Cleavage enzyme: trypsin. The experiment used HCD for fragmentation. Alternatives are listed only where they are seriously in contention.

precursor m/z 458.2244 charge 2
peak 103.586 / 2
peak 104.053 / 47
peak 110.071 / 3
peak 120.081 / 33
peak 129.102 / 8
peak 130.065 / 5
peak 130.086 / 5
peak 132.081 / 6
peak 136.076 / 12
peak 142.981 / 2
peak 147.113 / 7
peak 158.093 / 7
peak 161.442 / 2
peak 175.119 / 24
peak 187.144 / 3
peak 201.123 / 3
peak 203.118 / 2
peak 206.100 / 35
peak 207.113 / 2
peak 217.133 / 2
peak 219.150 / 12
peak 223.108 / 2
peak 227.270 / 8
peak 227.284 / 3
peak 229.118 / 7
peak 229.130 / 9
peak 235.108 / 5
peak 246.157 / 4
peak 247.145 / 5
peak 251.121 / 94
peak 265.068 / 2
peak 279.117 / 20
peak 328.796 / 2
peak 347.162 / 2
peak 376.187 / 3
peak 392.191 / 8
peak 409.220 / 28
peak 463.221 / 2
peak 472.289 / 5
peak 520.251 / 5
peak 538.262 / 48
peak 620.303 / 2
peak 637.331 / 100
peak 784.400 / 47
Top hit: MFVEYAR (very high, 99%)
Molecular formula: C42H62N10O11S | Intensity explained: 83% | Backbone bonds with an ion: 6 of 6 | Cleavage: one end was not made by the enzyme
Ion assignments: imm(M) (104.053), imm(F) (120.081), imm(Y) (136.076), y1-NH3 (158.093), y1 (175.119), int. VE-CO (201.123), int. YA-CO (207.113), int. FV-CO (219.150), int. VE (229.118), y2-NH3 (229.130), int. YA (235.108), y2 (246.157), int. FV (247.145), a2 (251.121), b2 (279.117), int. FVE (376.187), y3-NH3 (392.191), y3 (409.220), int. VEYA (463.221), y4-H2O (520.251), y4 (538.262), y5-NH3 (620.303), y5 (637.331), y6 (784.400)